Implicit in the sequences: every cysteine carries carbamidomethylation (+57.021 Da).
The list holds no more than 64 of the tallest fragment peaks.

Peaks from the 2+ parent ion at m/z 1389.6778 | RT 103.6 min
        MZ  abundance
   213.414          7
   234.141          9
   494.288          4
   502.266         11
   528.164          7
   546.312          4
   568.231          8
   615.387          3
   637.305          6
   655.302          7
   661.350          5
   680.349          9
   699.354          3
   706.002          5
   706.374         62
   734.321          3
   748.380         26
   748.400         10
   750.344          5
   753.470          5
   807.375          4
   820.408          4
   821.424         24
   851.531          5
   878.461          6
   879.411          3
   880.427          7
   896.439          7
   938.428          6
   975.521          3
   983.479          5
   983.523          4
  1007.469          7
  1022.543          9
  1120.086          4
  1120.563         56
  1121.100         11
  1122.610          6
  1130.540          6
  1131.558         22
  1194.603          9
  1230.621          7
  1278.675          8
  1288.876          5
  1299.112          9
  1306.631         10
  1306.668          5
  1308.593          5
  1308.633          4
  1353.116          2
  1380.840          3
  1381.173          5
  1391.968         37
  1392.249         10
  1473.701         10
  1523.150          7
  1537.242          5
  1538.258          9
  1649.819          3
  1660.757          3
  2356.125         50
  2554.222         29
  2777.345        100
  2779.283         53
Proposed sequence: [Gln->pyro-Glu]-QLPTPDIMQLWGDAVFYNPDFISK [confident]
Precursor mass error: -0.0 ppm
Share of listed intensity explained: 37%
Cleavages seen: 13 of 23
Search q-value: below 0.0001
Order taken from the database: Q1-L2, P3-T4, P5-I7, G12-V15, P19-D20, F21-I22, S23-K24
Peak annotations:
- y2+, 234.141
- y4+, 494.288
- y6+, 706.374
- y7+, 820.408
- y8+, 983.479
- y9+, 1130.540
- y20+, 2356.125
- y22+, 2554.222
- b7+, 748.380
- b8+, 879.411
- b9+, 1007.469
- b10+, 1120.563
- b11+, 1306.668
- b5-H2O+, 502.266
- prec-NH3++, 1381.173
- int(PTPDIM), 655.302

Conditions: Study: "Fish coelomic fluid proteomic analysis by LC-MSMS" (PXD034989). The proteins underwent trypsin digestion. Analysis was carried out on timsTOF Pro.